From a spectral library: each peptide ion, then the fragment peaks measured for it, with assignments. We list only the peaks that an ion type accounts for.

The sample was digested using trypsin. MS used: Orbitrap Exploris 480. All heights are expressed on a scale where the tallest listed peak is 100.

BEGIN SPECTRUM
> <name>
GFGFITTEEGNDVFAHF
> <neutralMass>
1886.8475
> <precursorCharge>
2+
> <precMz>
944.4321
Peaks
    110.071 11 immonium H
    120.081 33 immonium F
    177.102 25 a2
    205.097 22 b2
    209.103 6 internal AH
    215.139 4 internal IT
    262.119 43 b3
    303.145 32 y2
    318.181 5 internal GFI
    352.166 3 internal FGF
    356.172 7 y3-H2O
    374.182 13 y3
    381.192 45 a4
    409.187 22 b4
    521.250 24 y4
    595.326 3 a6
    605.309 4 b6-H2O
    620.319 14 y5
    623.320 3 b6
    735.345 7 y6
    849.389 5 y7
    906.410 31 y8
    1017.440 9 y9-H2O
    1035.452 27 y9
    1146.487 10 y10-H2O
    1164.495 26 y10
    1247.531 5 y11-H2O
    1265.542 50 y11
    1348.579 15 y12-H2O
    1366.590 100 y12
    1461.662 5 y13-H2O
    1479.674 32 y13
END SPECTRUM
Confidence: 99%

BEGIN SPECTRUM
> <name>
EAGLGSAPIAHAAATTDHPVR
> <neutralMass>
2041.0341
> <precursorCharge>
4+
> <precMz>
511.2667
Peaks
    110.071 14 immonium H
    143.118 14 internal GL-CO
    145.061 3 internal GS
    171.113 5 internal GL
    173.092 10 a2
    175.119 5 y1
    183.076 10 b2-H2O
    183.149 7 internal PI-CO
    201.087 3 b2
    209.103 7 internal AH
    211.144 3 internal PI
    258.109 4 b3
    282.182 3 internal API
    371.240 12 y3
    419.240 3 internal PIAH
    490.279 4 internal PIAHA
    508.299 27 y4
    561.314 3 internal PIAHAA
    623.325 4 y5
    724.375 4 y6
    825.422 10 y7
    896.457 10 y8
    967.495 22 y9
    1038.532 29 y10
    1157.579 4 y11-H2O
    1175.590 36 y11
    1246.628 35 y12
    1359.700 13 y13
    1438.749 9 y14-H2O
    1456.764 100 y14
    1527.802 17 y15
    1653.841 8 y17-H2O
    1671.856 20 y17
END SPECTRUM
Confidence: 99%